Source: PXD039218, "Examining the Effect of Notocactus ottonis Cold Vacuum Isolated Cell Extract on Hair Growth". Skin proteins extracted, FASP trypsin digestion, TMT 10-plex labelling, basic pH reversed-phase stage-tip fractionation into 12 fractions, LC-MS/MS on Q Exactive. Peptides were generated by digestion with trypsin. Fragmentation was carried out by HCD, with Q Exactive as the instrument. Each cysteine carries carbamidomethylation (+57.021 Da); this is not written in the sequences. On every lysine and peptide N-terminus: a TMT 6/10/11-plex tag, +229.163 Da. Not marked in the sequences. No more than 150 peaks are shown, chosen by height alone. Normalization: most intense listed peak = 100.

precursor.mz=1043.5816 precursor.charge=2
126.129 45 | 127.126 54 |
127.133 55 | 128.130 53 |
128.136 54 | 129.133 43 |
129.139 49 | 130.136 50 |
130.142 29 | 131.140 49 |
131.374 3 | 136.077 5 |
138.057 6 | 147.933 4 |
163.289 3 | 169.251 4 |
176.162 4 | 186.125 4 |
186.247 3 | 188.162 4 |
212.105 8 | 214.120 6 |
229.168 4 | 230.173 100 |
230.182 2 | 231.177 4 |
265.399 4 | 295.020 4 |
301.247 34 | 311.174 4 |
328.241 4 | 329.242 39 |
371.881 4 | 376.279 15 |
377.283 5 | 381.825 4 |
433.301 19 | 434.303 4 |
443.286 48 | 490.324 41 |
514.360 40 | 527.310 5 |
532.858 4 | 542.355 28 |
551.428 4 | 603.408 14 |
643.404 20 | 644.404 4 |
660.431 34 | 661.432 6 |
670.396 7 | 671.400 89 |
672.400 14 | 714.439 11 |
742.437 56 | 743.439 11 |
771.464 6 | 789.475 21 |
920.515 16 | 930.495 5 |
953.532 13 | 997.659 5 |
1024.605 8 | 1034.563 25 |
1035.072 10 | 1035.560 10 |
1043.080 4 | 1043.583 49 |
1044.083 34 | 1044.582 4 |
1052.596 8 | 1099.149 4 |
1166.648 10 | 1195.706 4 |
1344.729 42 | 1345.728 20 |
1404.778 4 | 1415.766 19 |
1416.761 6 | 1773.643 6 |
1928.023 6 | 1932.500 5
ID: VNVEAPNVNMEGLGGK
ID confidence: very strong
Alternatives: none
Mods: only the fixed ones
Protein: AHNAK nucleoprotein (Ahnak, E9Q616)
Protein positions: 665-680
Neutral mass: 2085.149 Da
Residues whose order the peaks leave open: P6-N7
Annotation:
126.129: tag reporter
127.126: tag reporter
127.133: tag reporter
128.130: tag reporter
128.136: tag reporter
129.133: tag reporter
129.139: tag reporter
130.136: tag reporter
130.142: tag reporter
131.140: tag reporter
186.125: internal-NV-CO
212.105: internal-PN
214.120: internal-NV
230.173: cleaved tag
231.177: cleaved tag iso1
301.247: a1
311.174: internal-PNV
329.242: b1
376.279: y1
377.283: y1 iso1
433.301: y2
434.303: y2 iso1
443.286: b2
490.324: y3
514.360: a3
542.355: b3
603.408: y4
643.404: y5-NH3
644.404: y5-NH3 iso1
660.431: y5
661.432: y5 iso1
671.400: b4
672.400: b4 iso1
714.439: a5
742.437: b5
743.439: b5 iso1
771.464: y6-H2O
789.475: y6
920.515: y7
953.532: b7
1024.605: a8
1034.563: y8
1035.560: y8 iso1
1043.583: precursor²⁺
1044.083: precursor²⁺ iso1
1044.582: precursor²⁺ iso2
1052.596: b8
1166.648: b9
1344.729: y11
1345.728: y11 iso1
1415.766: y12
1416.761: y12 iso1